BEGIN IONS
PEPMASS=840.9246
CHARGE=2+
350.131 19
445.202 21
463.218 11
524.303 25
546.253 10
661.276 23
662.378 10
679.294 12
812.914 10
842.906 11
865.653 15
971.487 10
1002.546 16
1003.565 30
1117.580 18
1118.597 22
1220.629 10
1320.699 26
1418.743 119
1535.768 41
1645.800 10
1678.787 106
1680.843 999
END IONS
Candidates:
  FDSLTDLVEHYK[+86.0368]K (prob. 0.85)
Molecular formula: C77H117N17O25
Theoretical neutral mass: 1679.8407 Da
Mass error: -3.6 ppm
Cleavages seen: 6 of 12
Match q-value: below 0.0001
Source protein: Tyrosine-protein phosphatase non-receptor type 11 (Ptpn11, P35235)
Residues: 187-199
Protein's organism: Mus musculus
Matched peaks:
mz,ion
350.131,b3
445.202,b4-H2O
463.218,b4
524.303,y3
546.253,b5-H2O
661.276,b6-H2O
679.294,b6
1002.546,y7
1117.580,y8
1418.743,y11
1680.843,prec

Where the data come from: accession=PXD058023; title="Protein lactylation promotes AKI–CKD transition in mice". Source organism: Mus musculus. Conditions of this sample: material: kidney. Digest: trypsin. The data come from timsTOF Pro. These are deconvoluted peaks, so an ion of higher charge, the precursor included, can appear at its 1+ m/z.